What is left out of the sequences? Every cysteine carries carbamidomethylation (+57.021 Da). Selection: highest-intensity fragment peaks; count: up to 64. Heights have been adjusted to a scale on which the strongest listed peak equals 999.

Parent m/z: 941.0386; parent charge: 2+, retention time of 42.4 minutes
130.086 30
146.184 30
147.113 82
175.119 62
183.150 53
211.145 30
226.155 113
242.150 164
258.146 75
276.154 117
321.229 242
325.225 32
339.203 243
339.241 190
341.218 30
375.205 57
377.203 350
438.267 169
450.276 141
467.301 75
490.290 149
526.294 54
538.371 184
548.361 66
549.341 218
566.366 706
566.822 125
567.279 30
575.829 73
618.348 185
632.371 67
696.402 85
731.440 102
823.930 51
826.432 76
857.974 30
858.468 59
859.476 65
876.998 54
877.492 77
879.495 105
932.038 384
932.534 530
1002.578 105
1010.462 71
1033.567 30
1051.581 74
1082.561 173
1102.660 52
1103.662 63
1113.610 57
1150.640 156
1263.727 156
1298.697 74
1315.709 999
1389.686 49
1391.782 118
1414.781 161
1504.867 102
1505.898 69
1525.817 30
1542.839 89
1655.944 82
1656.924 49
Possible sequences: {"KPIQVPTDATVIQITEK": "near certain"}
PTMs: none; Chemical formula: C84H145N21O27; Monoisotopic mass: 1880.0619 Da; Backbone bonds with an ion: 13 of 16; From protein: Fatty acid synthase (PSYICH_LOCUS15116, A0A9P0DBQ1); Position in protein: 1298-1314; Organism: Psylliodes chrysocephalus; Observed mass: 1880.063 Da; Residues whose order the peaks leave open: P6-D8, A9-T10
Peak annotations: 130.09: y1-NH3; 147.11: y1; 183.15: internal-PI-CO; 211.15: internal-PI; 226.16: b2; 242.15: internal-IQ; 258.15: y2-H2O; 276.15: y2; 321.23: b3-H2O; 339.20: internal-PIQ; 339.24: b3; 341.22: internal-IQV; 377.20: y3; 450.28: b4-NH3; 467.30: b4; 490.29: y4; 526.29: b10 2+; 538.37: a5; 548.36: b5-H2O; 549.34: b5-NH3; 566.37: b5; 566.82: b11-H2O 2+; 575.83: b11 2+; 618.35: y5; 632.37: b12 2+; 696.40: b13 2+; 731.44: y6; 859.48: b16-NH3 2+; 877.00: y16 2+; 877.49: y16 2+ 13C; 879.50: b8; 932.04: parent-H2O 2+; 932.53: parent-NH3 2+; 1002.58: y9; 1033.57: b10-H2O; 1051.58: b10; 1150.64: b11; 1263.73: b12; 1298.70: y12-NH3; 1315.71: y12; 1391.78: b13; 1414.78: y13; 1504.87: b14; 1525.82: y14-NH3; 1542.84: y14; 1655.94: y15

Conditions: The analysed material came from Psylliodes chrysocephalus. Conditions of this sample: material: whole body, adult females (pool of 4). The digesting enzyme was trypsin. The peptide ions were fragmented by HCD; the mass spectrometer was Q Exactive.